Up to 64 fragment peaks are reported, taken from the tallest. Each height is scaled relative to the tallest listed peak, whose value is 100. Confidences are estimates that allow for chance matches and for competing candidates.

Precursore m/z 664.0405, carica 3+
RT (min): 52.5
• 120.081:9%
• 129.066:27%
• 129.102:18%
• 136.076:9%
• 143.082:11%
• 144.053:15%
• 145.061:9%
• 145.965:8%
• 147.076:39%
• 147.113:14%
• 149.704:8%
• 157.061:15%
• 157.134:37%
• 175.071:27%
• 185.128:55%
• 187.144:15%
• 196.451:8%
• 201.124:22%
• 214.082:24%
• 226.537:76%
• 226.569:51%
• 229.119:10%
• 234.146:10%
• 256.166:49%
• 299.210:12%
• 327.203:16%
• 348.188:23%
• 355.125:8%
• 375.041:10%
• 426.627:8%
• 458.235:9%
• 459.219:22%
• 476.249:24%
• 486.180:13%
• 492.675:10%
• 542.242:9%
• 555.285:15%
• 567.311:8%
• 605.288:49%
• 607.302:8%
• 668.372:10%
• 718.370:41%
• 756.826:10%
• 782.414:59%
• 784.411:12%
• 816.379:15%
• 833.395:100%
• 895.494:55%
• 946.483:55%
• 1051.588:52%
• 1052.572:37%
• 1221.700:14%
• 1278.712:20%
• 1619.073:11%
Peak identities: 147.113 (y1) | 555.285 (y5) | 668.372 (y6) | 782.414 (y8) | 895.494 (y9) | 1051.588 (y11) | 1221.700 (y13) | 1278.712 (y14) | 185.128 (b2) | 256.166 (b3) | 327.203 (b4) | 129.102 (y1-H2O) | 157.134 (a2)
Peptide: LAAAVTNAGGIGVIGGIHSSPK
Certainty: almost certain
Modifications: none
Elemental formula: C87H148N26O27
Calculated mass: 1989.1007 Da
Precursor mass error: -0.5 ppm
Bonds covered: 11 of 21

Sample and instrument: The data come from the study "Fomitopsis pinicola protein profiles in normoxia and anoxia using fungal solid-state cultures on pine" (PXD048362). The sample was sourced from Fomitopsis pinicola. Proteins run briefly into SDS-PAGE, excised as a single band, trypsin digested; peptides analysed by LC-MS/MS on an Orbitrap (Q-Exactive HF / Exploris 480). Digest: trypsin. What were the spectra measured on? Orbitrap Exploris 480.